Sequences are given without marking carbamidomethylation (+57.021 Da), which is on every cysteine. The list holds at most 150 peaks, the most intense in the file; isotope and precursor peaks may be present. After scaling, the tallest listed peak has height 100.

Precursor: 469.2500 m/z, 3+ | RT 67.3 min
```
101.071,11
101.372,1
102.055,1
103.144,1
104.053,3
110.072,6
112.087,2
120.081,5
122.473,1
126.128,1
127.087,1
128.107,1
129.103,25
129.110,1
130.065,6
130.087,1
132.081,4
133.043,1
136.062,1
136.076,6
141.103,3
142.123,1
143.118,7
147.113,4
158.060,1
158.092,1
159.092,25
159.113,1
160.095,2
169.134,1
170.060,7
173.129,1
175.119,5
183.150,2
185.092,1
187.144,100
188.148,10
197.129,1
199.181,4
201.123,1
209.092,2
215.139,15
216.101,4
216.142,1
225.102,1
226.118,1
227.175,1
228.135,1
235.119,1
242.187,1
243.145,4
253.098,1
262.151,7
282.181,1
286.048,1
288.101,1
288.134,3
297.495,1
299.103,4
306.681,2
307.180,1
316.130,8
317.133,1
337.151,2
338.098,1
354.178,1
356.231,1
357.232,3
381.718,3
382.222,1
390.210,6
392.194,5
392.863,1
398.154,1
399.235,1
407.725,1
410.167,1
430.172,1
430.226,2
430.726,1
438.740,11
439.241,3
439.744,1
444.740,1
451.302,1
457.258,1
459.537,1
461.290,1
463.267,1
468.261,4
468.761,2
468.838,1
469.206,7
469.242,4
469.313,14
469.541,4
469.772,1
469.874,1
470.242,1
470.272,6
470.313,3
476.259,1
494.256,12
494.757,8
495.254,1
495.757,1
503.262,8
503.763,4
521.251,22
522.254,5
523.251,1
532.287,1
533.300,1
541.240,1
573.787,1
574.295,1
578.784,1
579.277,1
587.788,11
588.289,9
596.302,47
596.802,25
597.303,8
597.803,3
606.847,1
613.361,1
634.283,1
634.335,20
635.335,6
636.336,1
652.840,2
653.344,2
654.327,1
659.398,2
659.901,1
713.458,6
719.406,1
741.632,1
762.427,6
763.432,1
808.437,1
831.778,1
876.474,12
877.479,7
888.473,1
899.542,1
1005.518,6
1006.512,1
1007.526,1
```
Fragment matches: 187.144 a2, 596.302 y9^2, 596.802 y9^2 iso1, 159.092 imm. W, 521.251 y4, 634.335 y5, 215.139 b2, 494.256 y8-H2O^2, 876.474 y7, 101.071 imm. Q, 438.740 y7^2, 587.788 y9-NH3^2, 188.148 a2 iso1, 588.289 y9-NH3^2 iso1, 316.130 WE internal, 597.303 y9^2 iso2, 494.757 y8-H2O^2 iso1, 503.262 y8^2, 877.479 y7 iso1, 262.151 y2, 390.210 y3, 1005.518 y8, 762.427 y6, 635.335 y5 iso1, 175.119 y1, 522.254 y4 iso1, 243.145 NK internal, 503.763 y8^2 iso1, 381.718 y6^2, 288.134 WE-CO internal, 597.803 y9^2 iso3, 439.241 y7^2 iso1, 104.053 imm. M, 160.095 imm. W iso1, 430.226 y7-NH3^2, 652.840 y10^2, 112.087 imm. R-NH3, 653.344 y10^2 iso1, 102.055 imm. E, 242.187 KL internal, 763.432 y6 iso1, 317.133 WE internal iso1, 430.172 WEN internal, 439.744 y7^2 iso2, 636.336 y5 iso2, 197.129 b2-H2O, 382.222 y6^2 iso1, 158.092 y1-NH3, 356.231 NKL internal, 430.726 y7-NH3^2 iso1, 216.142 b2 iso1
Leading candidate: TLWENKLMQSR (90%)
Elemental formula: C61H100N18O18S
Mass error: +7.0 ppm
Explained intensity: 67%
Source protein: Transcription initiation factor IIA subunit 1 (GTF2A1, P52655)
Position in protein: 44-54

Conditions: Sample from Homo sapiens. Sample conditions: strain: K562; material: cytoplasmic fraction; extract: total protein; method: nanoLC-MS/MS Q Exactive Plus, data-dependent; fraction: unfractionated. enzyme=trypsin. Fragmentation was carried out by HCD.